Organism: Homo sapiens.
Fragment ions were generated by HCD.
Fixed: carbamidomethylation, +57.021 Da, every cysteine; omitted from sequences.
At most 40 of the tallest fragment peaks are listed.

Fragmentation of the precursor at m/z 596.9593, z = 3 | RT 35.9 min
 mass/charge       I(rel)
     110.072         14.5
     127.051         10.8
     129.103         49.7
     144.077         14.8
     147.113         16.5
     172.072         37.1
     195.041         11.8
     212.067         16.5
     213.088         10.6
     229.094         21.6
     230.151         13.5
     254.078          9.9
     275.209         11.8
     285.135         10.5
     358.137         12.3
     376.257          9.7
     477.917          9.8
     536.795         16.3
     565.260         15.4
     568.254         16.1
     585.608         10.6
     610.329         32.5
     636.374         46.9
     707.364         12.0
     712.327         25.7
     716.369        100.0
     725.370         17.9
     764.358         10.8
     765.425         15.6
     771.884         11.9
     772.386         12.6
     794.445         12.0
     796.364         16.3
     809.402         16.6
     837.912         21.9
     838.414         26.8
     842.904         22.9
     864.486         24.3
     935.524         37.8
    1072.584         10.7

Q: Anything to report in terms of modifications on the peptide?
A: No modifications to list.

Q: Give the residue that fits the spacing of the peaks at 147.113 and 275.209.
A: The peaks are 128.096 apart, matching lysine (K) with residue mass 128.095.

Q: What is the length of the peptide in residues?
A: It has 16 residues.

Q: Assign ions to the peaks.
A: 147.113 y1 +K; 275.209 y2 +K; 376.257 y3 +T; 636.374 y5 +PY; 864.486 y7 +VE; 935.524 y8 +A; 1072.584 y9 +H; 536.795 y9^2+; 610.329 y10^2+ +F; 716.369 y12^2+ +PD; 809.402 y14^2+ +GE; 837.912 y15^2+ +G; 172.072 b2 +NG; 229.094 b3 +G; 358.137 b4 +E; 129.103 y1-H2O; 707.364 y12-H2O^2+; 771.884 y13-H2O^2+; 212.067 b3-NH3; 144.077 a2; 213.088 int PD; 230.151 int TK; 285.135 int FH; 568.254 int PDFHA; 110.072 immonium H; 772.386 y13-H2O^2+ isotope; 838.414 y15^2+ isotope

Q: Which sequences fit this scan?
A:
1. NGGEPDFHAVEPYTKK | confident

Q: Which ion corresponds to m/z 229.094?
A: The signal at m/z 229.094 is annotated b3: the first 3 residues (NGG), charge 1+.

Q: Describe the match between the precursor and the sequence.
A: Since the calculated m/z is 596.9566, the error works out to +4.6 ppm.

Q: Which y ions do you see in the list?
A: y1, y2, y3, y5, y7, y8, y9, y10, y12, y14 and y15.